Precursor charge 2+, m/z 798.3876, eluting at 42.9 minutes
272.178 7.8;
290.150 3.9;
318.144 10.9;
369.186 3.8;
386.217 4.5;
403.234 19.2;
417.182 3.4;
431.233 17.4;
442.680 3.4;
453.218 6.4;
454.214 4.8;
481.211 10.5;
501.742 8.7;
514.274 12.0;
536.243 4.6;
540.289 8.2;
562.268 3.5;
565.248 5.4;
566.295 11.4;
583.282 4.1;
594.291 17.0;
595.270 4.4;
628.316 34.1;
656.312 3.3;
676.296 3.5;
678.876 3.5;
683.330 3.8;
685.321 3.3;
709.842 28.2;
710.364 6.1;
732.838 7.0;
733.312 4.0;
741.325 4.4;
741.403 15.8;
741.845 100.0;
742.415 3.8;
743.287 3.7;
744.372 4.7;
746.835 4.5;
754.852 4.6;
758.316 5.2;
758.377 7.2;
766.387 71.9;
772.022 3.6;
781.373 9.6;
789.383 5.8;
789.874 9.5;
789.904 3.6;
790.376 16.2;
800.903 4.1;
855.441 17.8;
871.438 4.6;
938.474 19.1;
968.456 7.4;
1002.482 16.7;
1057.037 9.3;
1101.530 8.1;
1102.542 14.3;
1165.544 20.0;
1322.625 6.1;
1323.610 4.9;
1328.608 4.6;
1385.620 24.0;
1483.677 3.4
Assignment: LPGYYM[Oxidation]NLNQNPR (confidence 99%)
Modified residues: oxidation on M6; Chemical formula: C70H106N20O21S; Monoisotopic mass: 1594.7562 Da; Matched intensity: 70%; Cleavages seen: 10 of 12; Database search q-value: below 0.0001; Termini: one end was not made by the enzyme; Residues the ladder does not order: N11-R13
Assigned peaks:
386.217  y_3
514.274  y_4
628.316  y_5
741.403  y_6
855.441  y_7
1002.482  y_8
501.742  y_8++
1165.544  y_9
583.282  y_9++
1328.608  y_10
1385.620  y_11
741.845  y_12++
431.233  b_4
594.291  b_5
741.325  b_6
968.456  b_8
369.186  y_3-NH3
709.842  y_12-CH4SO++
403.234  a_4
566.295  a_5
766.387  p-CH4SO++
789.383  p-H2O++
789.874  p-NH3++
318.144  internal PGY
481.211  internal PGYY
790.376  p-NH3++ M+1

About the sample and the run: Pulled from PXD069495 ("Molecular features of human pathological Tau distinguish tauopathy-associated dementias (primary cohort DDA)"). Sample organism: Homo sapiens. Sample conditions: material: cerebral cortex; clinical group: chronic traumatic encephalopathy; extract: sarkosyl-insoluble fraction. Proteins were digested with trypsin. For these measurements the instrument was timsTOF Pro.